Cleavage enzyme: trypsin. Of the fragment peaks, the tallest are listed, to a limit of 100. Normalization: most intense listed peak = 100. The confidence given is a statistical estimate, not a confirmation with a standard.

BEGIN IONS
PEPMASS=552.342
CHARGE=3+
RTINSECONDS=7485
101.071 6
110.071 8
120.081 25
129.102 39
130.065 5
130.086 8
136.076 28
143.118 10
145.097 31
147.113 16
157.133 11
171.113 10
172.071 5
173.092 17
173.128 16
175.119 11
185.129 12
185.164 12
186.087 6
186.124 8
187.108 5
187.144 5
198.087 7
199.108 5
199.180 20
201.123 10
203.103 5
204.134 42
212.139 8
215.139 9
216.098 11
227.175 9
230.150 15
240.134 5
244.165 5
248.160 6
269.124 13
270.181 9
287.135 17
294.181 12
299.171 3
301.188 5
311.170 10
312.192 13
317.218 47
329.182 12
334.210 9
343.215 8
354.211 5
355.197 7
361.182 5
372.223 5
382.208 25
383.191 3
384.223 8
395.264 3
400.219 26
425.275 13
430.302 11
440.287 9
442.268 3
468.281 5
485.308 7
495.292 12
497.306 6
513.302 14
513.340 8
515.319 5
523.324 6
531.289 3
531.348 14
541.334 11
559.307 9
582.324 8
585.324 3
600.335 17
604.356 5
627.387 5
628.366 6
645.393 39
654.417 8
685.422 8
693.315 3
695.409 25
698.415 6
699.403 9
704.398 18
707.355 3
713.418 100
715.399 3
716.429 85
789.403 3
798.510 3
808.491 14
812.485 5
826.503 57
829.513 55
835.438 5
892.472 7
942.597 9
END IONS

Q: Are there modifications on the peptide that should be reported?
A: None.

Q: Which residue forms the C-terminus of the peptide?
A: K = lysine.

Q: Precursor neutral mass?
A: It is 1654.004 Da, since (m/z − 1.00728) × 3 gives that value.

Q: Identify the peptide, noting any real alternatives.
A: TATKPTIIIANTIIGK, 99%

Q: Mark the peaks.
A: y1-H2O at 129.102, y1-NH3 at 130.086, int. IG-CO at 143.118, a2 at 145.097, y1 at 147.113, int. IA-CO at 157.133, int. IG at 171.113, b2 at 173.092, int. IA at 185.129, int. AN at 186.087, y2-H2O at 186.124, y2-NH3 at 187.108, int. TI-CO at 187.144, int. NT-H2O at 198.087, int. PT at 199.108, int. II-CO at 199.180, y2 at 204.134, int. TK-H2O at 212.139, int. TI at 215.139, int. NT at 216.098, int. II at 227.175, int. TK at 230.150, int. ANT-H2O at 269.124, int. ANT at 287.135, int. PTI-H2O at 294.181, int. IAN at 299.171, int. ATK at 301.188, int. NTI-H2O at 311.170, int. PTI at 312.192, y3 at 317.218, int. NTI at 329.182, b4-H2O at 384.223, int. IANT at 400.219, int. PTII at 425.275, y4 at 430.302, int. KPTI at 440.287, int. NTII at 442.268, b10-NH3^2 at 497.306, y5-H2O at 513.340, y5 at 531.348, b6-H2O at 582.324, b6 at 600.335, b12-H2O^2 at 604.356, y6-NH3 at 628.366, y6 at 645.393, a7 at 685.422, b7-H2O at 695.409, y7-H2O at 698.415, y7-NH3 at 699.403, b7 at 713.418, y7 at 716.429, a8 at 798.510, b8-H2O at 808.491, y8-NH3 at 812.485, b8 at 826.503, y8 at 829.513, y9 at 942.597

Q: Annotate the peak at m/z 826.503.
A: What appears at m/z 826.503 is b8, namely the first 8 residues (TATKPTII), charge 1+.